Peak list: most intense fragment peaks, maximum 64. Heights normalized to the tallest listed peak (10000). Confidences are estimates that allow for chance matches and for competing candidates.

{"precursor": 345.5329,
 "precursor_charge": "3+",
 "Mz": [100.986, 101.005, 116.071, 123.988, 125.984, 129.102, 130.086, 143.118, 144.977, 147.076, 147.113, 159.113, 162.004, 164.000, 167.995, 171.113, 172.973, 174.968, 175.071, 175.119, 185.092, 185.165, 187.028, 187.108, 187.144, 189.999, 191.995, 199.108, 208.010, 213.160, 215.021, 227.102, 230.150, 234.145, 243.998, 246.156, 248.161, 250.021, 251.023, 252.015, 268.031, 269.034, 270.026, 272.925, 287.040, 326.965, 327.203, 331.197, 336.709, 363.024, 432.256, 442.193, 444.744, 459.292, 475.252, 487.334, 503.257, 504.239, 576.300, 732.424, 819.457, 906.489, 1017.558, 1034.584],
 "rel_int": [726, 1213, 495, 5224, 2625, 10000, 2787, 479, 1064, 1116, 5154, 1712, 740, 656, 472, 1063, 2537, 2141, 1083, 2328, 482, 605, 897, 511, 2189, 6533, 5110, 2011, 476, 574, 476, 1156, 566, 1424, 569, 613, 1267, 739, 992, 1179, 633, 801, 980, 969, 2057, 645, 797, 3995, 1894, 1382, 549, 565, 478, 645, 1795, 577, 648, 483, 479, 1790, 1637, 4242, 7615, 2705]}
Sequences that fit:
- KSSSSVKPSK (0.99)
PTMs: none | Calculated mass: 1033.5768 Da | Error: +0.1 ppm | Bond coverage: 7 of 9 | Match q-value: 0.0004 | Order not fixed by the main ion series: S4-V6
Marked peaks:
| m/z | ion |
|---|---|
| 147.113 | y1 |
| 234.145 | y2 |
| 331.197 | y3 |
| 459.292 | y4 |
| 230.150 | y4²⁺ |
| 732.424 | y7 |
| 819.457 | y8 |
| 906.489 | y9 |
| 576.300 | b6 |
| 444.744 | b9²⁺ |
| 129.102 | y1-H2O |
| 130.086 | y1-NH3 |
| 199.108 | b2-NH3 |
| 1034.584 | precursor |

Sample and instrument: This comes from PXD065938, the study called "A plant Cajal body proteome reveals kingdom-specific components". Source organism: Nicotiana benthamiana. Sample details: material: leaf nuclear fractions and isolated Cajal bodies; extract: fluorescence-activated sorted nuclei and particles, crosslink reversed; method: label-free, Orbitrap Exploris 480, top20 HCD; pooled peak list. Proteins were proteolysed with trypsin. The peak lists were processed by MaxQuant, which moves fragments of known charge to their 1+ m/z.